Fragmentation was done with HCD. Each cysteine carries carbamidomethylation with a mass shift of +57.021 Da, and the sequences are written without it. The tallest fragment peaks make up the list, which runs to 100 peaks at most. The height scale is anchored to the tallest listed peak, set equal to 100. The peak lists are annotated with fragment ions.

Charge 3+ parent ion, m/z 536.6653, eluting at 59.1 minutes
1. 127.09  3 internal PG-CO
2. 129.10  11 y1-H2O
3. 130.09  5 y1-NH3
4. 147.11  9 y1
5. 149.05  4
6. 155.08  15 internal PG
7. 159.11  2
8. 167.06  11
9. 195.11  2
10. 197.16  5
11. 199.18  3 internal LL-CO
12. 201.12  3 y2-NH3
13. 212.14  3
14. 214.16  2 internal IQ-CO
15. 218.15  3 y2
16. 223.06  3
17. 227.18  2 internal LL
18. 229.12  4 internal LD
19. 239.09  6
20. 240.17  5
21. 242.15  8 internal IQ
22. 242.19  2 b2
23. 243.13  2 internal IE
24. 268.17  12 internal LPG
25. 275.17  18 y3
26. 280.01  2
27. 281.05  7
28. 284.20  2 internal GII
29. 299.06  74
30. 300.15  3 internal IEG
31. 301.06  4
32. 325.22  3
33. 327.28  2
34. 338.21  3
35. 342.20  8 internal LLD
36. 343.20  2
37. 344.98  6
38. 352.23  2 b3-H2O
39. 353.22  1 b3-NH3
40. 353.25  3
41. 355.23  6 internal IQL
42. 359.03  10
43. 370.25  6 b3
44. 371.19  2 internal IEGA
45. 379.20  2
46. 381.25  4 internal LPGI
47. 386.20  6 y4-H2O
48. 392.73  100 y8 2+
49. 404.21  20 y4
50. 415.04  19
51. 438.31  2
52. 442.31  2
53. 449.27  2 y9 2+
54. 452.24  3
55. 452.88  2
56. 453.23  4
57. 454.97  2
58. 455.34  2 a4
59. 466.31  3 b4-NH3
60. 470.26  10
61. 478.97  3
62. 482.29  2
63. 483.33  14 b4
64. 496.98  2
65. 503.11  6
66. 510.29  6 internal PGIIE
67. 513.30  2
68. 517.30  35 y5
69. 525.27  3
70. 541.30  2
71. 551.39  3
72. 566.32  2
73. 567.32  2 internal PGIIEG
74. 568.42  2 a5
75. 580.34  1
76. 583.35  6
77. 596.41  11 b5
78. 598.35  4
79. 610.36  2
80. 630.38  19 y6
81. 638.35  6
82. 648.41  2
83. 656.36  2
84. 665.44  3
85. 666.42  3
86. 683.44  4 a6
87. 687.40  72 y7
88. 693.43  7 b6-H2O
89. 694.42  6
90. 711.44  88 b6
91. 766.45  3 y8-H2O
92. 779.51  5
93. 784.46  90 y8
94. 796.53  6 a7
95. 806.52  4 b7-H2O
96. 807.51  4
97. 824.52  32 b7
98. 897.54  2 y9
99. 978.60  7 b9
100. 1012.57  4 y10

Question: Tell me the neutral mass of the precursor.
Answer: Using (m/z − 1.00728) × 3, the mass is 1606.974 Da.

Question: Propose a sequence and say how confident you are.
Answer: {"KIQLLDLPGIIEGAK": "near certain"}

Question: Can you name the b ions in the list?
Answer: b2, b3, b4, b5, b6, b7 and b9.